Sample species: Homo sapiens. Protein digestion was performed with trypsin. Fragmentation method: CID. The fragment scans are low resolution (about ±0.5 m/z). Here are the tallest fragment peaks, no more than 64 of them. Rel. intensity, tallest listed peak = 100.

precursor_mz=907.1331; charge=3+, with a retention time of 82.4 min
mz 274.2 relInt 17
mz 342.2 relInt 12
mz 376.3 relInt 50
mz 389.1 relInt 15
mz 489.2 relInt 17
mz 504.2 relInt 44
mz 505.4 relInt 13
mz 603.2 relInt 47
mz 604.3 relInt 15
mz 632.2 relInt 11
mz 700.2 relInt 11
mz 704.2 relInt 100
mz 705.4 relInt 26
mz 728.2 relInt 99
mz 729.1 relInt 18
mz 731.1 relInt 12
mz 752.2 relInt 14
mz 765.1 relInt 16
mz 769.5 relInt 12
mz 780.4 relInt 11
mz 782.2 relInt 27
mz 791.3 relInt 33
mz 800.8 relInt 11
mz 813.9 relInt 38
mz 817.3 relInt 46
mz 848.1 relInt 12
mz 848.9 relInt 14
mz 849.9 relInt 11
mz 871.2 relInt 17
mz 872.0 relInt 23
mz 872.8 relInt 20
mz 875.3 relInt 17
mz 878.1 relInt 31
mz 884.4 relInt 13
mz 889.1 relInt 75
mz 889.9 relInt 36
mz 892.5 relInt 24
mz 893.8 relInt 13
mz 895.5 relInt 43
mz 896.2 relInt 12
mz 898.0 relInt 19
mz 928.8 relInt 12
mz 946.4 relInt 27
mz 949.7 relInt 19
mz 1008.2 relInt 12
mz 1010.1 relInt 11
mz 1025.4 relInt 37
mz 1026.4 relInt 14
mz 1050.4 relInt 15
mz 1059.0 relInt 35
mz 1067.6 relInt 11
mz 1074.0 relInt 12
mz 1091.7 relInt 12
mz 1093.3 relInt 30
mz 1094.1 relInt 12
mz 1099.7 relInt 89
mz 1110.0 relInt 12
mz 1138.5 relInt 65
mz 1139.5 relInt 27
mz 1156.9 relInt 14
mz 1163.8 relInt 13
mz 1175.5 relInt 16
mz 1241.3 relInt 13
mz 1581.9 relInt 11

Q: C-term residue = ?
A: Arginine, R.

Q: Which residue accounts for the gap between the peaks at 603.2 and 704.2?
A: It works out to 101.0, which fits threonine (T) (residue mass 101.0).

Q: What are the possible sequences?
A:
- [TMT6plex]-LQAWPAELPDEFFELTVDDVR, probability 99%

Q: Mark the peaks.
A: 389.1: y3; 504.2: y4; 603.2: y5; 604.3: y5 13C; 700.2: a4; 704.2: y6; 705.4: y6 13C; 728.2: b4; 729.1: b4 13C; 782.2: y13-18^2+; 791.3: y13^2+; 813.9: b12^2+; 817.3: y7; 848.1: y14^2+; 946.4: y8; 1008.2: b15^2+; 1025.4: b7; 1026.4: b7 13C; 1059.0: b16^2+; 1093.3: y9; 1094.1: y9 13C; 1099.7: b17-18^2+; 1138.5: b8; 1139.5: b8 13C; 1156.9: b18-18^2+

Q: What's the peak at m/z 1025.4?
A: What appears at m/z 1025.4 is b7, namely the first 7 residues (LQAWPAE), charge 1+.

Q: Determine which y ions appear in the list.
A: y3, y4, y5, y6, y7, y8, y9, y13 and y14.